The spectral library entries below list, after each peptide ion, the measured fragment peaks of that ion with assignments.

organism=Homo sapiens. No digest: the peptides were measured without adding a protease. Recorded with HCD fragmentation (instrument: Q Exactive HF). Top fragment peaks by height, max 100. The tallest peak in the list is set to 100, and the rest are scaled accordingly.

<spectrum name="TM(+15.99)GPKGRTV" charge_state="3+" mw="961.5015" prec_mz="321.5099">
<moz>69.03 70.07 72.08 74.06 84.05 84.08 86.06 86.10 90.06 102.06 104.07 110.07 111.06 115.09 116.07 118.09 120.08 120.59 122.08 124.04 127.09 128.07 129.10 130.05 134.08 139.09 141.07 146.08 148.06 150.06 151.06 152.02 154.09 155.08 157.10 167.08 168.07 171.11 172.10 173.13 175.09 175.12 177.07 184.12 185.09 188.03 196.14 197.13 202.13 205.06 205.64 212.74 212.76 214.05 214.16 216.13 218.04 226.16 242.14 242.66 246.04 259.91 261.15 261.89 266.49 267.11 272.17 273.03 275.02 280.68 282.48 285.50 288.19 294.17 300.18 302.17 303.04 303.16 303.19 304.02 304.13 304.18 306.11 308.18 312.06 329.21 349.70 357.72 362.71 364.12 376.71 381.70 382.14 385.72 391.22 399.24 431.23 432.26 560.35 657.40</moz>
<relInt>7 62 40 100 73 34 5 35 6 20 53 8 6 6 8 7 4 4 28 4 25 4 60 21 6 13 7 5 8 13 6 5 41 12 16 35 4 6 16 4 7 6 5 5 21 4 12 25 5 4 19 5 13 9 8 5 25 12 6 6 5 4 4 5 5 5 6 7 5 5 5 7 6 18 18 6 12 15 7 5 13 18 5 26 10 31 23 93 10 9 5 20 11 7 4 69 56 55 19 5</relInt>
<ann>"" "immonium P" "immonium V" "a1" "" "immonium K-NH3" "" "" "" "" "" "" "" "" "" "y1" "" "" "" "" "" "" "" "" "" "" "" "" "" "" "" "" "" "" "" "" "" "" "" "" "" "" "" "" "b2-CH4SO" "" "" "" "" "" "" "" "" "" "" "" "" "" "" "" "" "" "" "" "" "" "y5-NH3^2" "" "" "y5^2" "" "" "" "" "prec-CH4SO^3" "" "" "" "" "" "" "" "b3" "" "" "y6^2" "" "y7^2" "" "" "" "" "" "" "" "y8-CH4SO^2" "y8^2" "y4" "y5" "y6"</ann>
</spectrum>
Certainty: 99%

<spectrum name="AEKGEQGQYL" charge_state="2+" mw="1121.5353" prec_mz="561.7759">
<moz>84.05 84.08 86.10 101.07 102.06 110.07 120.08 129.07 129.10 132.10 136.08 138.07 141.10 155.08 159.08 169.06 173.09 186.09 187.07 199.07 201.09 201.12 211.52 212.10 213.12 215.14 216.10 223.16 239.11 240.13 247.11 249.10 249.16 251.15 252.13 258.15 267.11 278.11 278.14 279.14 295.17 297.12 301.17 302.13 302.15 304.13 310.18 314.15 315.17 316.15 322.16 329.18 332.13 349.15 349.19 350.67 359.18 372.69 386.20 405.21 406.18 407.23 414.70 426.20 443.23 454.22 456.20 460.18 464.71 473.72 482.23 494.24 497.24 500.21 501.02 505.72 515.25 516.04 517.27 530.26 552.42 593.27 611.28 625.30 626.28 628.31 631.30 643.31 682.32 687.98 700.33 717.35 744.38 791.37 810.37 811.36 828.38 905.44 922.47 991.45</moz>
<relInt>7 19 25 6 6 27 6 3 39 21 100 2 2 5 2 3 11 10 3 2 14 2 8 2 9 8 3 5 2 4 2 2 4 5 2 2 6 3 3 3 42 4 3 3 4 3 2 3 2 12 2 2 2 2 3 4 12 3 3 2 3 7 5 3 2 2 3 2 8 7 3 5 3 2 10 2 8 8 2 4 2 2 6 3 3 13 6 9 3 2 6 4 3 5 6 7 20 2 6 5</relInt>
<ann>"immonium E-H2O" "immonium K-NH3" "immonium L/I" "immonium Q" "immonium E" "" "" "" "" "y1" "immonium Y" "" "" "" "int. GE-CO" "int. GE-H2O" "a2" "int. QG" "int. GE" "" "b2" "" "" "" "" "" "" "" "" "int. EK-H2O" "" "" "" "" "" "int. EK" "" "" "" "" "y2" "" "" "" "" "" "" "int. QGQ" "int. EKG" "" "b6^2" "b3" "" "int. GQY" "" "b7^2" "" "" "b4" "y3-H2O" "b8-NH3^2" "" "b8^2" "" "int. KGEQ" "" "" "" "" "" "" "" "b5-H2O" "" "" "" "b5" "" "" "" "" "" "" "b6-H2O" "b6-NH3" "" "" "b6" "b7-H2O" "" "b7" "" "" "" "b8-H2O" "b8-NH3" "b8" "y8-NH3" "y8" "b9"</ann>
</spectrum>
Certainty: 99%

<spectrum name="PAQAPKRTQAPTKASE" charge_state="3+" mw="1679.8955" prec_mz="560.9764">
<moz>120.08 129.10 130.05 132.10 133.09 136.08 141.10 143.12 148.06 153.10 155.08 155.12 159.08 169.10 171.11 172.11 173.13 177.11 182.09 183.08 186.12 189.09 195.12 199.11 200.10 200.14 201.12 212.91 217.08 226.16 230.15 235.09 243.13 269.16 271.14 297.16 306.13 327.20 340.20 368.19 398.24 434.22 440.75 476.94 482.95 498.94 499.27 502.62 502.96 504.80 504.94 511.96 517.96 525.30 528.62 531.32 540.32 554.97 555.30 566.84 575.84 583.84 595.84 604.35 610.35 619.36 622.35 623.86 624.35 630.86 631.36 632.32 632.86 639.87 648.36 648.85 657.36 666.38 675.39 682.40 683.39 683.88 688.39 692.88 709.91 714.91 723.91 739.40 747.91 748.40 756.91 774.92 783.92 792.43 881.50 890.45 952.53 1008.60 1049.58 1079.63</moz>
<relInt>11 100 5 9 24 17 71 4 24 5 5 5 9 45 7 7 8 9 4 4 7 7 4 4 18 4 5 12 11 13 4 30 5 9 5 51 4 11 4 15 7 8 4 7 6 8 12 4 4 7 5 7 5 7 13 9 18 7 8 6 9 9 6 4 4 6 5 4 10 8 9 15 14 14 8 6 54 10 10 7 4 7 16 38 4 11 6 4 7 21 23 4 5 28 7 6 4 5 6 4</relInt>
<ann>"" "" "y1-H2O" "" "" "" "a2" "" "y1" "" "" "" "int. AS" "b2" "int. PT-CO" "int. AQ-CO" "" "" "" "" "" "" "" "int. PT" "int. AQ" "int. KA" "" "" "y2-H2O" "int. PK" "int. TK" "y2" "" "a3" "int. AQA" "b3" "y3" "int. PTK" "a4" "b4" "int. APTK" "y4" "" "" "" "" "" "" "" "" "y14^3" "" "" "b10^2" "y15^3" "" "" "prec-H2O^3" "prec-NH3^3" "" "" "" "" "" "" "" "" "" "b12^2" "" "" "y6" "" "" "y12-H2O^2" "y12-NH3^2" "y12^2" "" "" "int. PKRTQA" "" "y13-H2O^2" "b13^2" "y13^2" "" "b14-H2O^2" "b14^2" "" "y14-H2O^2" "y14-NH3^2" "y14^2" "" "y15-NH3^2" "y15^2" "" "" "" "" "b10" ""</ann>
</spectrum>
Certainty: 99%